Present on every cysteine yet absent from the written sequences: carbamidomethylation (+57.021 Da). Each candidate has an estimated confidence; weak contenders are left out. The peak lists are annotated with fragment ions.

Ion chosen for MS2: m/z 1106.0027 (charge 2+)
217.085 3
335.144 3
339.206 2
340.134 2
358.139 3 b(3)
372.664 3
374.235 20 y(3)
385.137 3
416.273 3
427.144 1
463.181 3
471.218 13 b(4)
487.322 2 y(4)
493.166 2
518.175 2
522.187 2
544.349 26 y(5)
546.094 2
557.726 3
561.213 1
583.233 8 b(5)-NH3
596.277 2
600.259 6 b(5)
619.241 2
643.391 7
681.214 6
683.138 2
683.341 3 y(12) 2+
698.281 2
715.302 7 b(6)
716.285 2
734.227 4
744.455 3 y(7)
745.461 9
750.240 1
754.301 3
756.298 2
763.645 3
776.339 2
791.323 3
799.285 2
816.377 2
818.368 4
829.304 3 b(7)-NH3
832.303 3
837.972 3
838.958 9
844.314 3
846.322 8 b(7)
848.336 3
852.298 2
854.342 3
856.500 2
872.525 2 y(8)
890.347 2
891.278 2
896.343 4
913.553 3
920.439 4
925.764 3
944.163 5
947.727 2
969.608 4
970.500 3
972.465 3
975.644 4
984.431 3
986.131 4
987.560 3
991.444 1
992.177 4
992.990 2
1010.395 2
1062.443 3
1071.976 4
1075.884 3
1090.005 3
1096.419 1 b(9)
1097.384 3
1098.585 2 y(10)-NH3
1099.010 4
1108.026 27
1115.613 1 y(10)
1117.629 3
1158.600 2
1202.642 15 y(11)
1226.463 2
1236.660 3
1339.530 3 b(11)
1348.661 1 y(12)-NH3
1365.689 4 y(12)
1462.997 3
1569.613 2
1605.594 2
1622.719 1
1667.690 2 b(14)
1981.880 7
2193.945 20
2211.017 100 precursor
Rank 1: DNQLEDMYSENQTVGINLK
ID confidence: 0.90
Modifications: none | Chemical formula: C92H147N25O36S | Error: -11.4 ppm | Cleavages seen: 12 of 18 | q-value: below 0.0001 | Organism: Flavobacterium johnsoniae | Precursor neutral mass: 2209.991 Da | Order taken from the database: D1-Q3, E10-N11, T13-V14, N17-K19

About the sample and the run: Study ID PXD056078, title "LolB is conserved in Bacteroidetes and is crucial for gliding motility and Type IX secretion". Sample source (organism): Flavobacterium johnsoniae. Proteins were proteolysed with trypsin. Source instrument: timsTOF Pro.